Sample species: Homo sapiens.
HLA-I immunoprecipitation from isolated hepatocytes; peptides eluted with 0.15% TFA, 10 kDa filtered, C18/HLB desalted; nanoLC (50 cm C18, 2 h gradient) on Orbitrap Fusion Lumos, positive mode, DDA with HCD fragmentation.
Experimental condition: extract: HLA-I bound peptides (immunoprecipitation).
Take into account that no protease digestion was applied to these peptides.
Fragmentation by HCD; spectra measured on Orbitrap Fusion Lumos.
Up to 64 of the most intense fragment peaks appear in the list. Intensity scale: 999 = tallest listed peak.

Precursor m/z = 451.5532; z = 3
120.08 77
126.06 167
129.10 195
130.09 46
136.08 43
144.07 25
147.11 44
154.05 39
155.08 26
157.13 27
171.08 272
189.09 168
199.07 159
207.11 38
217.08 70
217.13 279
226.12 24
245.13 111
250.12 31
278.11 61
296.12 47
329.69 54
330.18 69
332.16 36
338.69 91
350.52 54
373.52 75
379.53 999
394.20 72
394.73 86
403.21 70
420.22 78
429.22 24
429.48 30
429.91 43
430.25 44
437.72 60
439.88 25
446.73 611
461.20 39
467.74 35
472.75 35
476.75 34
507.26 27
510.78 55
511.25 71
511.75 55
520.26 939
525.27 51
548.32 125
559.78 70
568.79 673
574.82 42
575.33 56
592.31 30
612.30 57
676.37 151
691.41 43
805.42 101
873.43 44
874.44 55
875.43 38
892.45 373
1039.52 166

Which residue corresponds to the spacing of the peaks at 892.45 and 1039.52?
It works out to 147.07, which fits phenylalanine (F) (residue mass 147.07).

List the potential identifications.
ESPFSEQKRASS - 0.99

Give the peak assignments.
Imm-F (120.08), a2 (189.09), b2-H2O (199.07), b2 (217.08), internal PF-CO (217.13), internal PF (245.13), b3-H2O (296.12), y6-H2O 2+ (329.69), y6-NH3 2+ (330.18), internal SPF (332.16), y6 2+ (338.69), y10 3+ (379.53), y7-H2O 2+ (394.20), y7 2+ (403.21), y4 (420.22), y8-H2O 2+ (437.72), y8 2+ (446.73), b4 (461.20), y9-H2O 2+ (511.25), y9-NH3 2+ (511.75), y9 2+ (520.26), y5 (548.32), y10-H2O 2+ (559.78), y10 2+ (568.79), y11 2+ (612.30), y6 (676.37), y7 (805.42), y8-H2O (874.44), y8-NH3 (875.43), y8 (892.45), y9 (1039.52)